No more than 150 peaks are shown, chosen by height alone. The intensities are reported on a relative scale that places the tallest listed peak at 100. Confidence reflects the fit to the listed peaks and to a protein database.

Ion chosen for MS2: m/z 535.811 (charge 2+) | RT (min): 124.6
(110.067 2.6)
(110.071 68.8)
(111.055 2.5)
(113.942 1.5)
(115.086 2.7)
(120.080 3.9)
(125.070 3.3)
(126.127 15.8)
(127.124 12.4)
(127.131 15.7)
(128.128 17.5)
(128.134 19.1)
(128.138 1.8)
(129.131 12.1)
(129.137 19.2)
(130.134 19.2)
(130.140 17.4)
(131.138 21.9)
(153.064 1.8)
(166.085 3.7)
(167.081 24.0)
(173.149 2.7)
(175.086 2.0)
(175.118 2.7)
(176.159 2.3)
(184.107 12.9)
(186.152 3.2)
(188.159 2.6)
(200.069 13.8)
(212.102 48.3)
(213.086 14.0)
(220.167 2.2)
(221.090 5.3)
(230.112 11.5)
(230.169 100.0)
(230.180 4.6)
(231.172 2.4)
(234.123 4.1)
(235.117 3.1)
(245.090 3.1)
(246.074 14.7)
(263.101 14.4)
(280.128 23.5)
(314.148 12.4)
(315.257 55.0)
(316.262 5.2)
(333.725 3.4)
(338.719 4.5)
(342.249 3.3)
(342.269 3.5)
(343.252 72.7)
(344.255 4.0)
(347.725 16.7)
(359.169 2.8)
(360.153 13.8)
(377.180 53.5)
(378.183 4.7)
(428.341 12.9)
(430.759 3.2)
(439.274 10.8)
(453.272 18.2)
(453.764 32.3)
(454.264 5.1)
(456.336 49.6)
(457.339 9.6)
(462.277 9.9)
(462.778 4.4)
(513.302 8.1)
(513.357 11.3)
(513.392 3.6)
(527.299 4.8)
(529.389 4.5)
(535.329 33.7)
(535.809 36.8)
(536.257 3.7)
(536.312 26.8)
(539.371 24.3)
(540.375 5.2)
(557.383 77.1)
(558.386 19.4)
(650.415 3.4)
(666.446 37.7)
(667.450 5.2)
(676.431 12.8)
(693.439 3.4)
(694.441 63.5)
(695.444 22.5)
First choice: (+229.16)-LLTHDSR - unlikely; or (+229.16)-LLHTDSR - unlikely; or (+229.16)-LIHTDSR - unlikely
Neutral mass: 1069.607 Da
Explained peaks (first sequence): 110.071 = Imm-H, 126.127 = tag reporter, 127.124 = tag reporter, 127.131 = tag reporter, 128.128 = tag reporter, 128.134 = tag reporter, 128.138 = tag reporter, 129.131 = tag reporter, 129.137 = tag reporter, 130.134 = tag reporter, 130.140 = tag reporter, 131.138 = tag reporter, 175.118 = y1, 230.169 = intact tag, 231.172 = intact tag iso1, 315.257 = a1, 316.262 = a1 iso1, 338.719 = b4-H2O++, 343.252 = b1, 344.255 = b1 iso1, 347.725 = b4++, 359.169 = y3-H2O, 360.153 = y3-NH3, 377.180 = y3, 378.183 = y3 iso1, 428.341 = a2, 456.336 = b2, 457.339 = b2 iso1, 527.299 = parent-NH3++, 529.389 = a3, 535.809 = parent++, 536.312 = parent++ iso1, 539.371 = b3-H2O, 540.375 = b3-H2O iso1, 557.383 = b3, 558.386 = b3 iso1, 666.446 = a4, 667.450 = a4 iso1, 676.431 = b4-H2O, 694.441 = b4, 695.444 = b4 iso1

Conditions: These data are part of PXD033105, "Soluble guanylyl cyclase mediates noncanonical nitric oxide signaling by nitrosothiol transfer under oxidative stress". The study covers Mus musculus and Rattus norvegicus. Proteolysis: trypsin. The data come from Q Exactive HF.